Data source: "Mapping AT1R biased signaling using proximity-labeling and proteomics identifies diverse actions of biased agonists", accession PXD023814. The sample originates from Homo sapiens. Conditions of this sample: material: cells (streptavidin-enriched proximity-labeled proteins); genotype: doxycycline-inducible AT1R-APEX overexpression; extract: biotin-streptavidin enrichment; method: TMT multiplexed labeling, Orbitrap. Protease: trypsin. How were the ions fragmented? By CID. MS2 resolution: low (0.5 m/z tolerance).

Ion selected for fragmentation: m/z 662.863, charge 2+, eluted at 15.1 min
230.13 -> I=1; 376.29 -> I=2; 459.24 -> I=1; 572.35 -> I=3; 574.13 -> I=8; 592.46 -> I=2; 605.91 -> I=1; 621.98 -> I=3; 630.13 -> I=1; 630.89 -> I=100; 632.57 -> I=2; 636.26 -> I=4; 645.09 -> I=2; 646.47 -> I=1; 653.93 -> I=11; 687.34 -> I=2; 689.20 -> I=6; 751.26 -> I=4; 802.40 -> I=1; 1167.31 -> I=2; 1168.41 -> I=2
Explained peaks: 636.26 [y3 +LM(+15.99)K(+229.16)], 751.26 [y4 +D], 459.24 [b2 +(+229.16)-TQ], 574.13 [b3 +D], 689.20 [b4 +D], 653.93 [p-H2O²⁺]
Suggested sequence: (+229.16)-TQDDLM(+15.99)K(+229.16)
Assignment confidence: 99%
Modified residues: a TMT 6/10/11-plex tag on the N-terminus, oxidation on M6 and a TMT 6/10/11-plex tag on K7
Molecular formula: C50[13C]8H99N11[15N]2O19S
Calculated monoisotopic mass: 1323.7110 Da
Protein's organism: Homo sapiens
Precursor neutral mass: 1323.711 Da
Order not fixed by the main ion series: T1-Q2, L5-K7